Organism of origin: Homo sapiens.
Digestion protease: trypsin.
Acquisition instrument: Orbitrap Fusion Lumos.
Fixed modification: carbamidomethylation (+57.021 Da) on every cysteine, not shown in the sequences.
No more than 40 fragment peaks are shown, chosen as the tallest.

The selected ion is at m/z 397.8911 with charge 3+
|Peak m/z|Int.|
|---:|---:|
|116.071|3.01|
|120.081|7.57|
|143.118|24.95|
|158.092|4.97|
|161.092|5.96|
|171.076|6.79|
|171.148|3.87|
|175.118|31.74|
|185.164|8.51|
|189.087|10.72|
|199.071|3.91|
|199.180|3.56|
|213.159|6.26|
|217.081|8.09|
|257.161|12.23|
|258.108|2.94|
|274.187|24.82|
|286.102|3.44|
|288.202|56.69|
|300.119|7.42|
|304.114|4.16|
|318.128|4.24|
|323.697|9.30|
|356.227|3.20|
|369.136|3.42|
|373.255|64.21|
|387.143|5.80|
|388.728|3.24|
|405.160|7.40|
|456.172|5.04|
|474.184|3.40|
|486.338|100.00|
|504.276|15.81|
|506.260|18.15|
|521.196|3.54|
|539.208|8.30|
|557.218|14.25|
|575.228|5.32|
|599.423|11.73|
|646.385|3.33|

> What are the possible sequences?
TSESSTILVVR
Certainty: confident, 99%

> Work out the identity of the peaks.
175.118 y1; 274.187 y2; 373.255 y3; 486.338 y4; 599.423 y5; 189.087 b2; 318.128 b3; 405.160 b4; 158.092 y1-NH3; 257.161 y2-NH3; 356.227 y3-NH3; 171.076 b2-H2O; 300.119 b3-H2O; 474.184 b5-H2O; 575.228 b6-H2O; 161.092 a2; 185.164 int LV-CO; 199.071 int SE-H2O; 213.159 int LV; 217.081 int SE; 286.102 int SES-H2O; 304.114 int SES